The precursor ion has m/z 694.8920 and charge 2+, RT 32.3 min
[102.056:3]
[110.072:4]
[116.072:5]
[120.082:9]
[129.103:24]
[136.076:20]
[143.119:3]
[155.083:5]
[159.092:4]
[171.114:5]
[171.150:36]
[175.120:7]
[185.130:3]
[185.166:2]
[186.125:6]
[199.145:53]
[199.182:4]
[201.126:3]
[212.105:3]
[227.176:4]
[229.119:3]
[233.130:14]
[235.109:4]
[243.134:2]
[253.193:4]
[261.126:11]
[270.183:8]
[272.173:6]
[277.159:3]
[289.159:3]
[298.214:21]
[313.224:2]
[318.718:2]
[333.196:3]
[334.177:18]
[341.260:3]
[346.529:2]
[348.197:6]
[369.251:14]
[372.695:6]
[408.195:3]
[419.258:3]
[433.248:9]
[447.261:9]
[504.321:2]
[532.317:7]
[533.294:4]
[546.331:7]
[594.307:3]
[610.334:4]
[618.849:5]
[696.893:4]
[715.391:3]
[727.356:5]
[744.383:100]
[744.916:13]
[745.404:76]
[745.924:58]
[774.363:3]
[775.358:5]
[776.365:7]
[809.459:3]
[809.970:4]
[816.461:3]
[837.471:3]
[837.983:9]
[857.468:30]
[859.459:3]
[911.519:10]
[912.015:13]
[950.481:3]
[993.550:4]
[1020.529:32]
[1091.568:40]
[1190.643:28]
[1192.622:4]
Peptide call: VVVAYLPNNFPR [0.99]
Mods: none
Monoisotopic mass: 1387.7612 Da
Mass error: +5.9 ppm
Matched intensity: 55%
Bond coverage: 7 of 11
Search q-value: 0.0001
Explained peaks:
120.08 imm(F)
136.08 imm(Y)
143.12 int(VA-CO)
171.11 int(VA)
171.15 a2+
175.12 y1+
199.15 b2+
212.11 int(PN)
235.11 int(AY)
270.18 int(VVA)
272.17 y2+
298.21 b3+
334.18 int(VAY)
369.25 b4+
372.70 y6++
433.25 int(VVAY)
447.26 int(VAYL)
504.32 a5+
532.32 b5+
727.36 y6-NH3+
744.38 y6+
857.47 y7+
1020.53 y8+
1091.57 y9+
1190.64 y10+

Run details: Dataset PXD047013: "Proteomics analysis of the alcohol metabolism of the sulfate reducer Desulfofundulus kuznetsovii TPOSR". Sample: Desulfofundulus sp. TPOSR. Sample details: strain: TPOSR (DSM 110707); genome: GCF_011393055.1; material: cells; treatment: lactate (20 mM) as electron donor; time: mid-exponential phase. The peptides result from digestion with trypsin. Mass spectrometer: Orbitrap Exploris 480. Fragmentation method: HCD.